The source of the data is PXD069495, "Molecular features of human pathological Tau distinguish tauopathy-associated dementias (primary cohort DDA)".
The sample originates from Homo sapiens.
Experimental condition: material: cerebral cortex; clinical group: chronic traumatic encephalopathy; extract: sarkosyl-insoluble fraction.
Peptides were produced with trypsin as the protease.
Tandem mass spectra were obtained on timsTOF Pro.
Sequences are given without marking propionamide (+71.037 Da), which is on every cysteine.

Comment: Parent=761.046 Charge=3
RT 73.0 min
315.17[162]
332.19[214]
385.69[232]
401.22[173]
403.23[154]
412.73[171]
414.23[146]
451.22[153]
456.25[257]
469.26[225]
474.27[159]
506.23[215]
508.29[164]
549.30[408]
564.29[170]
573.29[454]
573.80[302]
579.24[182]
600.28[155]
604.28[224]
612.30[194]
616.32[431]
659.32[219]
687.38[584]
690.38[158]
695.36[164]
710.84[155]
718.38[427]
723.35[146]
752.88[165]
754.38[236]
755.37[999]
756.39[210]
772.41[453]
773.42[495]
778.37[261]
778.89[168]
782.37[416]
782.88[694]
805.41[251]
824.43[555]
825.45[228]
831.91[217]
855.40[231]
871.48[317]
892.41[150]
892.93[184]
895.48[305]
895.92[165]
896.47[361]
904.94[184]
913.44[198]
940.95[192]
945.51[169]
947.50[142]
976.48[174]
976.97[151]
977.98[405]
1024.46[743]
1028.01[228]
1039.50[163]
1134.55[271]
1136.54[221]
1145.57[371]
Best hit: K[+27.9949]SDIYVCMISFAHNVAAQGK (prob. 15%); else [+27.9949]-KSDIYVCMISFAHNVAAQGK (prob. 10%)
Too few site-determining ions to place the modification firmly.
Observed mass: 2280.116 Da
Assigned peaks (best match): 332.19: y3 +QGK | 403.23: y4 +A | 474.27: y5 +A | 687.38: y7 +NV | 824.43: y8 +H | 412.73: y8(2+) | 895.48: y9 +A | 1039.50: b18(2+) | 315.17: y3-NH3 | 1134.55: b9-H2O | 895.92: b15-NH3(2+) | 755.37: p-NH3(3+)